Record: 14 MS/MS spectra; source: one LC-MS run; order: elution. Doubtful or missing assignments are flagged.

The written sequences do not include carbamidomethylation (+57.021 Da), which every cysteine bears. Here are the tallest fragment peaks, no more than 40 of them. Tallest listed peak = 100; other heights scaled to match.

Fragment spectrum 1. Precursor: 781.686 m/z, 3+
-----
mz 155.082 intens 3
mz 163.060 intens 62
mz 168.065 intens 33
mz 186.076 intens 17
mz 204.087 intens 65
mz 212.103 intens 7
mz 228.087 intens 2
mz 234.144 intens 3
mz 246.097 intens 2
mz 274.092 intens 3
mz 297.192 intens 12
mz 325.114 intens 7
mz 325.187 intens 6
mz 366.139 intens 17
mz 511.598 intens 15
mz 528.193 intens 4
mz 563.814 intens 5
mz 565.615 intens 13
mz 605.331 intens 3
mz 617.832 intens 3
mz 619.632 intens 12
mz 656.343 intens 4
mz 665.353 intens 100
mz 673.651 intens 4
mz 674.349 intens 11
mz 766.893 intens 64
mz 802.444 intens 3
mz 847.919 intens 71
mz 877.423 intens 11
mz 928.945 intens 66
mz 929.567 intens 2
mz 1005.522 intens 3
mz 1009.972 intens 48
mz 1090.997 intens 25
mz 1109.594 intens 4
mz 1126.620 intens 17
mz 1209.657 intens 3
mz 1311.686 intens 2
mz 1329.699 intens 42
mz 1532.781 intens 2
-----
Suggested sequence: GPGIKPN(HexNAc2Hex5)QTSK, 90%
Monoisotopic mass: 2342.0371 Da
Cleavages seen: 5 of 10
Residues whose order the peaks leave open: G1-P2, P6-T9, S10-K11
Explained peaks:
| m/z | ion |
|---|---|
| 155.082 | b(2)+ |
| 168.065 | ox HexNAc-2H2O |
| 186.076 | ox HexNAc-H2O |
| 204.087 | ox HexNAc |
| 212.103 | b(3)+ |
| 234.144 | y(2)+ |
| 297.192 | a(4)+ |
| 325.187 | b(4)+ |
| 366.139 | ox HexHexNAc |
| 511.598 | Y2+++ |
| 528.193 | ox Hex2HexNAc |
| 563.814 | Y0++ |
| 565.615 | Y3+++ |
| 619.632 | Y4+++ |
| 656.343 | y(6)-H2O+ |
| 665.353 | Y1++ |
| 673.651 | Y5+++ |
| 674.349 | y(6)+ |
| 766.893 | Y2++ |
| 802.444 | y(7)+ |
| 847.919 | Y3++ |
| 928.945 | Y4++ |
| 1009.972 | Y5++ |
| 1126.620 | Y0+ |
| 1329.699 | Y1+ |
| 1532.781 | Y2+ |

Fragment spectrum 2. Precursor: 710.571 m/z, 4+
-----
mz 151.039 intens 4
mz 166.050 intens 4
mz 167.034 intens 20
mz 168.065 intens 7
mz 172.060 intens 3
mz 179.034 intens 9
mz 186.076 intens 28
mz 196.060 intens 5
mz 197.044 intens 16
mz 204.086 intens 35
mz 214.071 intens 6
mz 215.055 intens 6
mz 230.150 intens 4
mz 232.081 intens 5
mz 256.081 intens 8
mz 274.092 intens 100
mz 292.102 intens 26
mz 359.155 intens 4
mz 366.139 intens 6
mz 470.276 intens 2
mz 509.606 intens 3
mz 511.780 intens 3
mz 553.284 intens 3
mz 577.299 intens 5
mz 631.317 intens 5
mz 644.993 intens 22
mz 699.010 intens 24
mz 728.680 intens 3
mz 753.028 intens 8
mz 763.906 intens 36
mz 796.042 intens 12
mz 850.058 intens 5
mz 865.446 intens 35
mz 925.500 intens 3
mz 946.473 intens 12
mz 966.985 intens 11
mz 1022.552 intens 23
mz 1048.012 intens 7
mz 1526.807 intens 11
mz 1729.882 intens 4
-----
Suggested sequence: none found

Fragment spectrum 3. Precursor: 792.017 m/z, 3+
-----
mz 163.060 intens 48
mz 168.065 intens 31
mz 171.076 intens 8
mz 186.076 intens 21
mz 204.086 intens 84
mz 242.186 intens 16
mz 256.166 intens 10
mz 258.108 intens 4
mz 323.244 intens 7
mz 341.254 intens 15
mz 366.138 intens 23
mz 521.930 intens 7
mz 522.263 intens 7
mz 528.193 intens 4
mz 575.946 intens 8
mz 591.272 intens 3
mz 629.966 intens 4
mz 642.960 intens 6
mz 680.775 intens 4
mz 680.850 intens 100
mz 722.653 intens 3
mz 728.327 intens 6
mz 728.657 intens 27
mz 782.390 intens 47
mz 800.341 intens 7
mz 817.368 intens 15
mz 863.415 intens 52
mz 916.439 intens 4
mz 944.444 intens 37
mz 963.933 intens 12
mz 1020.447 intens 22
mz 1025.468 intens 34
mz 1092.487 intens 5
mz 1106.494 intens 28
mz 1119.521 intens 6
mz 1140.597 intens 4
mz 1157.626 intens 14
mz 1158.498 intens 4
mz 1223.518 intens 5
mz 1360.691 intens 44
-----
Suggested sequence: LKVPESENN(HexNAc2Hex5)K, 90%
Monoisotopic mass: 2373.0317 Da
Cleavages seen: 3 of 9
Residues whose order the peaks leave open: L1-K2, P4-E5, S6-K10
Explained peaks:
| m/z | ion |
|---|---|
| 168.065 | ox HexNAc-2H2O |
| 186.076 | ox HexNAc-H2O |
| 204.086 | ox HexNAc |
| 242.186 | b(2)+ |
| 323.244 | b(3)-H2O+ |
| 341.254 | b(3)+ |
| 366.138 | ox HexHexNAc |
| 521.930 | Y2+++ |
| 522.263 | Y2+++ iso1 |
| 528.193 | ox Hex2HexNAc |
| 575.946 | Y3+++ |
| 591.272 | y(5)+ |
| 629.966 | Y4+++ |
| 680.850 | Y1++ |
| 782.390 | Y2++ |
| 800.341 | y(7)-NH3+ |
| 817.368 | y(7)+ |
| 863.415 | Y3++ |
| 916.439 | y(8)+ |
| 944.444 | Y4++ |
| 1025.468 | Y5++ |
| 1360.691 | Y1+ |

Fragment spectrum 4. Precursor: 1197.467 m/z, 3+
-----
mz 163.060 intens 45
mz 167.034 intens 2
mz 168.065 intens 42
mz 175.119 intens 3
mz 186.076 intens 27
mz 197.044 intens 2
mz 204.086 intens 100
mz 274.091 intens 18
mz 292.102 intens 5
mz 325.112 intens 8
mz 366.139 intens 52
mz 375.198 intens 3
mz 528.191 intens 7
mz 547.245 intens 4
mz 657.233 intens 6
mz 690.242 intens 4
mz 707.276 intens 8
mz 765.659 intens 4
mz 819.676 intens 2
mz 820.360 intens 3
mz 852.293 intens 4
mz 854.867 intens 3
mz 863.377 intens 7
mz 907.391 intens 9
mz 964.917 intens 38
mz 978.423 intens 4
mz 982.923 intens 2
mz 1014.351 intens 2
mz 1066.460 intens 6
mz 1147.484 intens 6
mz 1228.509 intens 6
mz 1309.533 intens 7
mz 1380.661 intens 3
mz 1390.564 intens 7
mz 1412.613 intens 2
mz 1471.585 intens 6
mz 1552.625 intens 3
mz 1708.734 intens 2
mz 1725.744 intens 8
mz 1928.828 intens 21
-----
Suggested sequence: LTSCATNASICGDEAR carrying about 1865 Da of N-glycan of unsettled composition, 90%
Explained peaks:
| m/z | ion |
|---|---|
| 168.065 | ox HexNAc-2H2O |
| 175.119 | y(1)+ |
| 186.076 | ox HexNAc-H2O |
| 204.086 | ox HexNAc |
| 366.139 | ox HexHexNAc |
| 375.198 | y(3)+ |
| 528.191 | ox Hex2HexNAc |
| 547.245 | y(5)+ |
| 707.276 | y(6)+ |
| 820.360 | y(7)+ |
| 863.377 | Y0++ |
| 907.391 | y(8)+ |
| 964.917 | Y1++ |
| 978.423 | y(9)+ |
| 1066.460 | Y2++ |
| 1147.484 | Y3++ |
| 1228.509 | Y4++ |
| 1309.533 | Y5++ |
| 1725.744 | Y0+ |
| 1928.828 | Y1+ |

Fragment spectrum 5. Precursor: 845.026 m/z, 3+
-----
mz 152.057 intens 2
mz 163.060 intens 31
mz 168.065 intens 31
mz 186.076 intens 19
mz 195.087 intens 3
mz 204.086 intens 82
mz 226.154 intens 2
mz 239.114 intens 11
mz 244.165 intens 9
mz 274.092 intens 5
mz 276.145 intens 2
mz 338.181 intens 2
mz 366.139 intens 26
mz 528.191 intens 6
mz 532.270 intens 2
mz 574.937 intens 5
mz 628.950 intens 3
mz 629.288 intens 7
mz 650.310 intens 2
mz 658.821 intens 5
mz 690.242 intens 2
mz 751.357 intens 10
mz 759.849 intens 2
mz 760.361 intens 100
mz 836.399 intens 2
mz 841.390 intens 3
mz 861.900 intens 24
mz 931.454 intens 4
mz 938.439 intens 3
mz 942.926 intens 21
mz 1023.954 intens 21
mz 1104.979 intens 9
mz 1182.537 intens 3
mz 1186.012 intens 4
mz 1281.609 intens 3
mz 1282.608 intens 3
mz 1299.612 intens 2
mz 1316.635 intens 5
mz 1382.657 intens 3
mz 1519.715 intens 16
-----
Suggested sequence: HTVFWNSSNPK with an N-glycan of about 1216 Da, composition not settled, 90%
Explained peaks:
| m/z | ion |
|---|---|
| 168.065 | ox HexNAc-2H2O |
| 186.076 | ox HexNAc-H2O |
| 204.086 | ox HexNAc |
| 226.154 | y(2)-H2O+ |
| 239.114 | b(2)+ |
| 244.165 | y(2)+ |
| 338.181 | b(3)+ |
| 366.139 | ox HexHexNAc |
| 528.191 | ox Hex2HexNAc |
| 532.270 | y(5)+ |
| 574.937 | Y2+++ |
| 628.950 | Y3+++ |
| 629.288 | y(6)-NH3+ |
| 658.821 | Y0++ |
| 760.361 | Y1++ |
| 861.900 | Y2++ |
| 942.926 | Y3++ |
| 1023.954 | Y4++ |
| 1104.979 | Y5++ |
| 1316.635 | Y0+ |
| 1519.715 | Y1+ |

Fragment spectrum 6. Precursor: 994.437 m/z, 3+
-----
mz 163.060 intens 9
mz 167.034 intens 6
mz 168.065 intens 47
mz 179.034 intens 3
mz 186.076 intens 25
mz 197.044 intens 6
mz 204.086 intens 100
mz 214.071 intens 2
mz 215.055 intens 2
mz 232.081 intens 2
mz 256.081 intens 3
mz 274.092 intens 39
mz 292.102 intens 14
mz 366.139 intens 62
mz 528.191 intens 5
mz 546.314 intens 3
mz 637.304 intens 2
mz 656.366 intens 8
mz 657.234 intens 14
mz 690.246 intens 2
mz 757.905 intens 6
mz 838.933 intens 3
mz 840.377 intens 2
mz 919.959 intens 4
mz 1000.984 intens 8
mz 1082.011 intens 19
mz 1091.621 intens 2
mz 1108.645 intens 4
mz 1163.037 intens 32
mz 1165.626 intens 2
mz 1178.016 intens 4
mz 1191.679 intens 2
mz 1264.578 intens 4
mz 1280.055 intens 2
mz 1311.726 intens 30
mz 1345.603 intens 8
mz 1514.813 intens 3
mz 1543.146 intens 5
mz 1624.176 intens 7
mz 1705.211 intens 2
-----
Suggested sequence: no peptide assigned

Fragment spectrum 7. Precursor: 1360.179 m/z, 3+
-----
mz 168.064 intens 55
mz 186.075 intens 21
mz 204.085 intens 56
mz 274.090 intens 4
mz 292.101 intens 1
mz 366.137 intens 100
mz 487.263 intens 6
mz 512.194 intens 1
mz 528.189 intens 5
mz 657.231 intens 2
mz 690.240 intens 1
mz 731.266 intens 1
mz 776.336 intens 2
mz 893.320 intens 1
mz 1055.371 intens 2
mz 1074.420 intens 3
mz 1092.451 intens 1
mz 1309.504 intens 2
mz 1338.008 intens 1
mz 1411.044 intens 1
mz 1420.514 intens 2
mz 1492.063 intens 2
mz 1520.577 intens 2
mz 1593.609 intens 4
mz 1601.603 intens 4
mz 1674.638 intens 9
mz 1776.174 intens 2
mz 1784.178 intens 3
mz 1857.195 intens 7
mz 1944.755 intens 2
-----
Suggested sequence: GNFSTEGCGCVCEPGWK carrying about 2134 Da of N-glycan of unsettled composition, 90%
Explained peaks:
| m/z | ion |
|---|---|
| 168.064 | ox HexNAc-2H2O |
| 186.075 | ox HexNAc-H2O |
| 204.085 | ox HexNAc |
| 366.137 | ox HexHexNAc |
| 487.263 | y(4)+ |
| 512.194 | ox HexHexNAcFuc |
| 528.189 | ox Hex2HexNAc |
| 776.336 | y(6)+ |
| 893.320 | b(9)-NH3+ |
| 1074.420 | Y1++ |
| 1092.451 | y(9)+ |
| 1309.504 | y(11)+ |
| 1338.008 | Y4++ |
| 1944.755 | Y0+ |

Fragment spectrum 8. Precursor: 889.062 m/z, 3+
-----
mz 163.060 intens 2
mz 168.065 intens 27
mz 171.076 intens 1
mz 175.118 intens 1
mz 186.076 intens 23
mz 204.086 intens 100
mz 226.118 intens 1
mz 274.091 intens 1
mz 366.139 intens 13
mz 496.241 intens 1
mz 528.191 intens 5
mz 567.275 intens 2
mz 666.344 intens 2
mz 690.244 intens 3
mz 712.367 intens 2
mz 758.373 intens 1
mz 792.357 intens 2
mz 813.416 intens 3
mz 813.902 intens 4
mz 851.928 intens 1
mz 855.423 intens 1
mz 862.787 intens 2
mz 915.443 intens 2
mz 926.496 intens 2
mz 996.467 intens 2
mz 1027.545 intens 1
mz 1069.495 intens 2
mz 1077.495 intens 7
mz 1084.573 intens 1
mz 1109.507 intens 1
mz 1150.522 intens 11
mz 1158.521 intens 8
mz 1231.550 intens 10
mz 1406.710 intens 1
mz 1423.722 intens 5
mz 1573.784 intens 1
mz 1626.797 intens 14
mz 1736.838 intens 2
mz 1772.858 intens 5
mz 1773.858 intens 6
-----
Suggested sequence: AGPN(HexNAc3Hex3Fuc1)GTLFVADAYK, 90%
Monoisotopic mass: 2664.1688 Da
Cleavages seen: 8 of 13
Residues whose order the peaks leave open: A1-P3, D11-K14
Explained peaks:
| m/z | ion |
|---|---|
| 168.065 | ox HexNAc-2H2O |
| 186.076 | ox HexNAc-H2O |
| 204.086 | ox HexNAc |
| 226.118 | b(3)+ |
| 366.139 | ox HexHexNAc |
| 496.241 | y(4)+ |
| 528.191 | ox Hex2HexNAc |
| 567.275 | y(5)+ |
| 666.344 | y(6)+ |
| 712.367 | Y0++ |
| 758.373 | b(8)+ |
| 813.416 | y(7)+ |
| 813.902 | Y1++ |
| 915.443 | Y2++ |
| 926.496 | y(8)+ |
| 996.467 | Y3++ |
| 1027.545 | y(9)+ |
| 1077.495 | Y4++ |
| 1084.573 | y(10)+ |
| 1158.521 | Y5++ |
| 1423.722 | Y0+ |
| 1626.797 | Y1+ |
| 1772.858 | Y1+Fuc+ |
| 1773.858 | Y1+Fuc+ iso1 |

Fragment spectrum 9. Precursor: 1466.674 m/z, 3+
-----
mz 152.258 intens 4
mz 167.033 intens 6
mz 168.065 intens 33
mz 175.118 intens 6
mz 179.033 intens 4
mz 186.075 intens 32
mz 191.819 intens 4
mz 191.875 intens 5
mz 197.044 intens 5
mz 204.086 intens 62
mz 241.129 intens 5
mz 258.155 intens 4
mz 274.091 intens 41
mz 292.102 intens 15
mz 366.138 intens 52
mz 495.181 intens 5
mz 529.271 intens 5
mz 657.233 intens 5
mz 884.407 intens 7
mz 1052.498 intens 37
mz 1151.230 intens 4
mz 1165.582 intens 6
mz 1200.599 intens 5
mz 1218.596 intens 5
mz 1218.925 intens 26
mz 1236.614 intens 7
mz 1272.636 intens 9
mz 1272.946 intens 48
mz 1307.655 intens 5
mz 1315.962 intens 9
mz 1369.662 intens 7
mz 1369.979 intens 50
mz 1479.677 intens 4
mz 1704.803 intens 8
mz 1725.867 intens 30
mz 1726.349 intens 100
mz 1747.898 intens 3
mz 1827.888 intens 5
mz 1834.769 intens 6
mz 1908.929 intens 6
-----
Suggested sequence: unidentified

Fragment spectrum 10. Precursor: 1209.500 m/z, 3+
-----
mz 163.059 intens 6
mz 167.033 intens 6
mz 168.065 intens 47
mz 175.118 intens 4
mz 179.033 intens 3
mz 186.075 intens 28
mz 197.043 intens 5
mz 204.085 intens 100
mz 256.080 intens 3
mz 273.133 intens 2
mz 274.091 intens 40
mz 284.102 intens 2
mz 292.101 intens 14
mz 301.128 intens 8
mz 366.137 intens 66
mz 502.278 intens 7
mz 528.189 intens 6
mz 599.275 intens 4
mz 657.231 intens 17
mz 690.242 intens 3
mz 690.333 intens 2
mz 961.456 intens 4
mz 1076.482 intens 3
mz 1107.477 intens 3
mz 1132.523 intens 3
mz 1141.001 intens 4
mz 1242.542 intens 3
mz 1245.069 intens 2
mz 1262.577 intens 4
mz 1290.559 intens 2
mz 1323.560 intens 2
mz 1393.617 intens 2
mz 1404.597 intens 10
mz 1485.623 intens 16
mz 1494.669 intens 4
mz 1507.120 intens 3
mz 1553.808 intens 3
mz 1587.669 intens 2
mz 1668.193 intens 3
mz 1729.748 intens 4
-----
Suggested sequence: EPGSN(HexNAc3Hex4NeuAc1)VTMSVDAECVPMVR, 90%
Monoisotopic mass: 3625.4727 Da
Cleavages seen: 7 of 18
Residues whose order the peaks leave open: E1-V6, S9-V10, A12-V15, P16-V18
Explained peaks:
| m/z | ion |
|---|---|
| 168.065 | ox HexNAc-2H2O |
| 175.118 | y(1)+ |
| 186.075 | ox HexNAc-H2O |
| 204.085 | ox HexNAc |
| 274.091 | ox NeuAc-H2O |
| 292.101 | ox NeuAc |
| 366.137 | ox HexHexNAc |
| 502.278 | y(4)+ |
| 528.189 | ox Hex2HexNAc |
| 657.231 | ox HexHexNAcNeuAc |
| 961.456 | y(8)+ |
| 1076.482 | y(9)+ |
| 1141.001 | Y1++ |
| 1242.542 | Y2++ |
| 1262.577 | y(11)+ |
| 1323.560 | Y3++ |
| 1393.617 | y(12)+ |
| 1404.597 | Y4++ |
| 1485.623 | Y5++ |
| 1494.669 | y(13)+ |

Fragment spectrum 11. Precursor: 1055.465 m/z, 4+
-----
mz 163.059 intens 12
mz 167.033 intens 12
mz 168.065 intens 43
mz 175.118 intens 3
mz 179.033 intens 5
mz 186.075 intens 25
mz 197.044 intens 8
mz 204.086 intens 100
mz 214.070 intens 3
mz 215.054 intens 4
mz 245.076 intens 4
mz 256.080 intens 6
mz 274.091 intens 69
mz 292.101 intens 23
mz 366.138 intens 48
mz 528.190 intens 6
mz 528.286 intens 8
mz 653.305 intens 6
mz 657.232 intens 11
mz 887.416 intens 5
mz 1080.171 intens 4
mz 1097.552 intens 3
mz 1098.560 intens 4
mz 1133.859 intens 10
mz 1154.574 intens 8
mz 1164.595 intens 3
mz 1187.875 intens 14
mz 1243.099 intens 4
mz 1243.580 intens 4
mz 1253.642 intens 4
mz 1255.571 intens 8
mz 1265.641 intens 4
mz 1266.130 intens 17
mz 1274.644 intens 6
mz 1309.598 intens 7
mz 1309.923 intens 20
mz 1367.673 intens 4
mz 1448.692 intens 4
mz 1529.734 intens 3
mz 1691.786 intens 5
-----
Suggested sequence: not identified

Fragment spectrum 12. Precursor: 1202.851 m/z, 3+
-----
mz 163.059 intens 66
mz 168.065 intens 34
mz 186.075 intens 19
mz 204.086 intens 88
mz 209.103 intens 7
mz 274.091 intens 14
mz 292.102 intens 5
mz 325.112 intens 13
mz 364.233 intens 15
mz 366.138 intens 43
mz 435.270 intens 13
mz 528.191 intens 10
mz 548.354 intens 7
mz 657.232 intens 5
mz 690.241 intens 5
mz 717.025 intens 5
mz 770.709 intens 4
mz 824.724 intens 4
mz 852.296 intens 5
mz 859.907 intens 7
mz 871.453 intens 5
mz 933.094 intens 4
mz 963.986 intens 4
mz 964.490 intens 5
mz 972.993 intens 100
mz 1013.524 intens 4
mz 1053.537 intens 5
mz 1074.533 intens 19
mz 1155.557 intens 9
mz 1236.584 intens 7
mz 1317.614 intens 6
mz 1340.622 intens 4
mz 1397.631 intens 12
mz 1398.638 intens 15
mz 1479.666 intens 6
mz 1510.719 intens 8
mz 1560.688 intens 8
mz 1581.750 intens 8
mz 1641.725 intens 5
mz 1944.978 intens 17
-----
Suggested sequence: LLHALGGDDFLGMLNR with an N-glycan of about 1865 Da, composition not settled, 90%
Explained peaks:
| m/z | ion |
|---|---|
| 168.065 | ox HexNAc-2H2O |
| 186.075 | ox HexNAc-H2O |
| 204.086 | ox HexNAc |
| 209.103 | internal HA |
| 364.233 | b(3)+ |
| 366.138 | ox HexHexNAc |
| 435.270 | b(4)+ |
| 528.191 | ox Hex2HexNAc |
| 548.354 | b(5)+ |
| 770.709 | Y3+++ |
| 824.724 | Y4+++ |
| 871.453 | Y0++ |
| 972.993 | Y1++ |
| 1074.533 | Y2++ |
| 1155.557 | Y3++ |
| 1236.584 | Y4++ |
| 1317.614 | Y5++ |
| 1944.978 | Y1+ |

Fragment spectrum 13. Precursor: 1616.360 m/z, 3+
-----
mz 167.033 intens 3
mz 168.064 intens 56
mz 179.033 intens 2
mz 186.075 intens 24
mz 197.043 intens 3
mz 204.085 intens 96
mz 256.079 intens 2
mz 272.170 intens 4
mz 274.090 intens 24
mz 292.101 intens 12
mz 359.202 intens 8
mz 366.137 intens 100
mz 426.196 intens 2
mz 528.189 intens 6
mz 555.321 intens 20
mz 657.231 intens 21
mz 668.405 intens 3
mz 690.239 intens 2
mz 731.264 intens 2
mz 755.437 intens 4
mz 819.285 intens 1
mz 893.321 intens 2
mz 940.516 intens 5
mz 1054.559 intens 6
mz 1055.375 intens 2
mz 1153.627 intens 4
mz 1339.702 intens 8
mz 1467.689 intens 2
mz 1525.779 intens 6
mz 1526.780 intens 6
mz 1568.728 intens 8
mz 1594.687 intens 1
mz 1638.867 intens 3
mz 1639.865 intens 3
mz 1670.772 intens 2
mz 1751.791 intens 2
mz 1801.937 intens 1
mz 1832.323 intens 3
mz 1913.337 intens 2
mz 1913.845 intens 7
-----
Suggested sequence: unidentified

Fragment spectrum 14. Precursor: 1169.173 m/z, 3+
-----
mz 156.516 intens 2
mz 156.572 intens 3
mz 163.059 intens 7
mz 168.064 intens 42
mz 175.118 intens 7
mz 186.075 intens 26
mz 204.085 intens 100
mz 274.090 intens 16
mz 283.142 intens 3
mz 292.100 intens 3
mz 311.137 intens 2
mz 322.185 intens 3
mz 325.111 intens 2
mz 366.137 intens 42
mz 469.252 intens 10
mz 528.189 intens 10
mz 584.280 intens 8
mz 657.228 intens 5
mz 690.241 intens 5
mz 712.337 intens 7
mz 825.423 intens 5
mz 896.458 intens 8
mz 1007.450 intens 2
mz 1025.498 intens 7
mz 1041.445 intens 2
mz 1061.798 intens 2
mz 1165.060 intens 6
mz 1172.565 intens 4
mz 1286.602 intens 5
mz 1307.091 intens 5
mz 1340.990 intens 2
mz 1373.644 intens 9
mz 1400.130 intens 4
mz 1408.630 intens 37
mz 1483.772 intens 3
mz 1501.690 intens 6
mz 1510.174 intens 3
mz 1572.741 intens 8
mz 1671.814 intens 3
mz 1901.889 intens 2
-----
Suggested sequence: FYATNDTEVAQSNFEALQDFFR carrying about 892 Da of N-glycan of unsettled composition, 90%
Explained peaks:
| m/z | ion |
|---|---|
| 168.064 | ox HexNAc-2H2O |
| 175.118 | y(1)+ |
| 186.075 | ox HexNAc-H2O |
| 204.085 | ox HexNAc |
| 283.142 | a(2)+ |
| 311.137 | b(2)+ |
| 322.185 | y(2)+ |
| 366.137 | ox HexHexNAc |
| 469.252 | y(3)+ |
| 528.189 | ox Hex2HexNAc |
| 584.280 | y(4)+ |
| 712.337 | y(5)+ |
| 825.423 | y(6)+ |
| 896.458 | y(7)+ |
| 1025.498 | y(8)+ |
| 1041.445 | b(9)+ |
| 1172.565 | y(9)+ |
| 1286.602 | y(10)+ |
| 1307.091 | Y0++ |
| 1373.644 | y(11)+ |
| 1408.630 | Y1++ |
| 1501.690 | y(12)+ |
| 1510.174 | Y2++ |
| 1572.741 | y(13)+ |
| 1671.814 | y(14)+ |

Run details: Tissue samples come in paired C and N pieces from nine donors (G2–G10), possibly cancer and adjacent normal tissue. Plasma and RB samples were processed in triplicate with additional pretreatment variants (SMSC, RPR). enzyme=trypsin. MS/MS fragmentation: HCD.